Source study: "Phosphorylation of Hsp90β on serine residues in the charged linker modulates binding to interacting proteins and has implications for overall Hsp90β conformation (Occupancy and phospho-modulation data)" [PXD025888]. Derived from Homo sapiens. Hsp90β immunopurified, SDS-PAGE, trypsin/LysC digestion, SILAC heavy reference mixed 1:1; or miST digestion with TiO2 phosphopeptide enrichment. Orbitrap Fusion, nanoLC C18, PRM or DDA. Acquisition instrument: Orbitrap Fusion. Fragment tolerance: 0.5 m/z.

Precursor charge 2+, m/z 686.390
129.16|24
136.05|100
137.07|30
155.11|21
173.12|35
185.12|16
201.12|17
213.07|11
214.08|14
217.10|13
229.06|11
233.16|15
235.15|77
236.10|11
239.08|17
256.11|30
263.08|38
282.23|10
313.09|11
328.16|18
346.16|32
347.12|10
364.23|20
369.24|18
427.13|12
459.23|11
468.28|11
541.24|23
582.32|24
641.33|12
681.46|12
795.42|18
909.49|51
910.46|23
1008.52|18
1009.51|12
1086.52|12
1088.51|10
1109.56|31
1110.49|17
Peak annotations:
y1	155.11
y2	256.11
y3	369.24
y4	468.28
y5	582.32
y6	681.46
y7	795.42
y8	909.49
y9	1008.52
y10	1109.56
b2	263.08
b3	364.23
y2-17	239.08
b3-18	346.16
a2	235.15
a10	1088.51
immonium Y	136.05
y8+i	910.46
y9+i	1009.51
y10+i	1110.49
Top candidate: VYTVNNVNVITK[+8.0142]
Assignment confidence: 0.99
Theoretical neutral mass: 1370.7649 Da; Backbone bonds with an ion: 10 of 11; Source protein: Ankyrin repeat domain-containing protein 13A (ANKRD13A, Q8IZ07); Species: Homo sapiens; Neutral mass: 1370.765 Da